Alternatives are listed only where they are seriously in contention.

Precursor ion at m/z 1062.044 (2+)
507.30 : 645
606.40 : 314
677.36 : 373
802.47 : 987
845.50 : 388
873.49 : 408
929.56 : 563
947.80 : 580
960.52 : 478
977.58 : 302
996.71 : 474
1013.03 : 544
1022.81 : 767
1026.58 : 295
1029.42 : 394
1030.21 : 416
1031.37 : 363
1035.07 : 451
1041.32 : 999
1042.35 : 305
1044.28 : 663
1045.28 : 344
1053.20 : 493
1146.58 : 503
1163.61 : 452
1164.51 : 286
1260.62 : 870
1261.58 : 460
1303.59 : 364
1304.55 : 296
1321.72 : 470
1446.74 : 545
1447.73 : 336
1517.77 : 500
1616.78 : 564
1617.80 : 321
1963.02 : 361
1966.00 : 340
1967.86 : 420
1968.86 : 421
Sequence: [+304.2071]-SDVASVNWSAPSQAFPR
Certainty: confident
Also possible: none close
PTMs: a TMTpro tag on the N-terminus
Explained intensity: 51%
Cleavages seen: 8 of 16
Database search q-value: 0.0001
Species: Homo sapiens
Neutral mass: 2122.073 Da
Order not shown by the fragments: S1-D2, S5-V6, P11-R17
Labelled peaks: b2 at 507.30, b3 at 606.40, b4 at 677.36, y7 at 802.47, b6-H2O at 845.50, y8 at 873.49, y9 at 960.52, b7 at 977.58, p-H2O 2+ at 1053.20, y10 at 1146.58, b8 at 1163.61, b8 iso1 at 1164.51, y11 at 1260.62, y11 iso1 at 1261.58, b10 at 1321.72, y13 at 1446.74, y13 iso1 at 1447.73, y14 at 1517.77, y15 at 1616.78, y15 iso1 at 1617.80

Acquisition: Organism of origin: Homo sapiens. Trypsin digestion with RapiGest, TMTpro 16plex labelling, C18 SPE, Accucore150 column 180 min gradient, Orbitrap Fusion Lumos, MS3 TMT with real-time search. Recorded for this sample: strain: HEK293T; material: cultured cells; extract: AHA-labelled newly synthesized proteins, streptavidin enrichment. The proteins underwent trypsin digestion. Instrument = Orbitrap Fusion Lumos; fragmentation = CID. Fragment m/z values are accurate only to about 0.5.